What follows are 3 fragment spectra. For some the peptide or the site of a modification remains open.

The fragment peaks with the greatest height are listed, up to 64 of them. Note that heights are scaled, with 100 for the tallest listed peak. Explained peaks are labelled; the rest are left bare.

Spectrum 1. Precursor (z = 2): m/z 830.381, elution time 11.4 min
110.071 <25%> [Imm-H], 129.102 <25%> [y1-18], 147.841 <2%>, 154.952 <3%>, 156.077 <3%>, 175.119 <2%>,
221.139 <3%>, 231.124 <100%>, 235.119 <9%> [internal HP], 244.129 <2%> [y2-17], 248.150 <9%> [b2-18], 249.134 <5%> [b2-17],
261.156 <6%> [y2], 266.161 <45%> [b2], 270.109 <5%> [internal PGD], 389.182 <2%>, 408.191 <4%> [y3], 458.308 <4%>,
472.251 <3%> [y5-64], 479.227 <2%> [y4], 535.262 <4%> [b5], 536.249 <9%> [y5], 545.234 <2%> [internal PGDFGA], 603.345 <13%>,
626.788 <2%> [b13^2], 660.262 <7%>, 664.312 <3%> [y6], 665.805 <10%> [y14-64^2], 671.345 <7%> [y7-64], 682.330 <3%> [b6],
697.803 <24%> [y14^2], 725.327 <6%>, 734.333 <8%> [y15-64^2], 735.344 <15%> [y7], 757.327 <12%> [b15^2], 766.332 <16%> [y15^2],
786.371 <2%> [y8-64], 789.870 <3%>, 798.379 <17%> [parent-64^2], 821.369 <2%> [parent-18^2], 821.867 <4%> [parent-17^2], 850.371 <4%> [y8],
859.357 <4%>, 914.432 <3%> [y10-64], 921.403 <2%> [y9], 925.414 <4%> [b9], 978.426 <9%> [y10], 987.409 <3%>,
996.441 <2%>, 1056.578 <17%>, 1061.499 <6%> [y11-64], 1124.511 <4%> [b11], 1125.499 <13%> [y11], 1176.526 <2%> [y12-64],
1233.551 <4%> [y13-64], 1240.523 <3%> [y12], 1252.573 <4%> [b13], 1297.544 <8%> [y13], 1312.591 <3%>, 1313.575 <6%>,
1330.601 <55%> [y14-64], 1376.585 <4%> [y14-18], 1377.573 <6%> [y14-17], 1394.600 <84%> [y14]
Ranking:
#1 KHPGDFGADAQGAM(+15.99)NK [99%]
PTMs: oxidation on M14
Calculated mass: 1658.7471 Da
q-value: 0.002

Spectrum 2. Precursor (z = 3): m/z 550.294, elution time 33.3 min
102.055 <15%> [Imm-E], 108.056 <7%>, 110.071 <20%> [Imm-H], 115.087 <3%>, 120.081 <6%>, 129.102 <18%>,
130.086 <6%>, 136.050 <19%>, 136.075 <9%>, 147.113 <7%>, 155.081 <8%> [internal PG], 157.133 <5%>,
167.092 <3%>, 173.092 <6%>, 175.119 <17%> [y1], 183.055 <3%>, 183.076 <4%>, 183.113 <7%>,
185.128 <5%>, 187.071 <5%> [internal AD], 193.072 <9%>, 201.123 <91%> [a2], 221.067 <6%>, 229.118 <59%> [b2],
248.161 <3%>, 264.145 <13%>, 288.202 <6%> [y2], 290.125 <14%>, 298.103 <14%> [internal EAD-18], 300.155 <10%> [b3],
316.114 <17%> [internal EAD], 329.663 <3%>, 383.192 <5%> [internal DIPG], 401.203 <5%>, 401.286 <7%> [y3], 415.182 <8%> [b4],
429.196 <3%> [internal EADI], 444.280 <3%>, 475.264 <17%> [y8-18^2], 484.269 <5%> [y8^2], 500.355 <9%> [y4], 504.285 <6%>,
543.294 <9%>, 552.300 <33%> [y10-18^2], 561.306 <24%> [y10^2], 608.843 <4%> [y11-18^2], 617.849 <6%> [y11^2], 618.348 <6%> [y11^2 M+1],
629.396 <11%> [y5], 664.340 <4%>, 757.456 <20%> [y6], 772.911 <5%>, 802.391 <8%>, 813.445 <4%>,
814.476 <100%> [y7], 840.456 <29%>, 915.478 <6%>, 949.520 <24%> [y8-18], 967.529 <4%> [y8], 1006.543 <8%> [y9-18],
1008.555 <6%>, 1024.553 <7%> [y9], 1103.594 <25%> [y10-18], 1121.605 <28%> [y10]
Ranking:
#1 VEADIPGH(+15.99)GQEVLIR [80%]
#2 VEADIP(+15.99)GHGQEVLIR [10%]
These differ only in where the modification sits.

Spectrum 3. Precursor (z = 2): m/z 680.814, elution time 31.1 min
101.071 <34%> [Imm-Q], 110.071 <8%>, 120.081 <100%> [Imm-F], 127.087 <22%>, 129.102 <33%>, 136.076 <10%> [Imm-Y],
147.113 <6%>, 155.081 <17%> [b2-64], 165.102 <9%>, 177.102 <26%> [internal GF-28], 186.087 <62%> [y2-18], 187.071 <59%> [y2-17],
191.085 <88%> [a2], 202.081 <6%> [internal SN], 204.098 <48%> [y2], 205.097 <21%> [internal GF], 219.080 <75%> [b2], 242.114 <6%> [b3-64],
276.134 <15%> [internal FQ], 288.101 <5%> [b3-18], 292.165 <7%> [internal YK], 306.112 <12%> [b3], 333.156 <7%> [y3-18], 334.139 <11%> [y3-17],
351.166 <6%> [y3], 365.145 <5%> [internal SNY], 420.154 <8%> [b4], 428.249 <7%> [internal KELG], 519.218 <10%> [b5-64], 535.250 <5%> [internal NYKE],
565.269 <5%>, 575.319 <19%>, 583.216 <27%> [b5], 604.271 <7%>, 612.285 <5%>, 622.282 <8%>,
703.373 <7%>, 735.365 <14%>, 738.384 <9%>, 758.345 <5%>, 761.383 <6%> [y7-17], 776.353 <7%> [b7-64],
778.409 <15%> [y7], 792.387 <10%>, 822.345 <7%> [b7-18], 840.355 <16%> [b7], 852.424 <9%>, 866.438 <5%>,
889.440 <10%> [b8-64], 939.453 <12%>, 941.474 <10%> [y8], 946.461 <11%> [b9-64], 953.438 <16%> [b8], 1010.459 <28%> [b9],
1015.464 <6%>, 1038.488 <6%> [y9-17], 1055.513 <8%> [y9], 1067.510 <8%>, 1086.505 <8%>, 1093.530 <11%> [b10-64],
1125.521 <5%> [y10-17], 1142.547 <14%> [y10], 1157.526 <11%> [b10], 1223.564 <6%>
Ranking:
#1 M(+15.99)ASNYKELGFQG [99%]
PTMs: oxidation on M1
Calculated mass: 1359.6129 Da
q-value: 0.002

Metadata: Organism: Homo sapiens. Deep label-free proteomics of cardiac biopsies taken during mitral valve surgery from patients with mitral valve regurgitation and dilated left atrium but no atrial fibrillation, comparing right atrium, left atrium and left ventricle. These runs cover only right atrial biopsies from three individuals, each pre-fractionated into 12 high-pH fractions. enzyme=trypsin. Mass spectrometer Q Exactive, fragmentation HCD.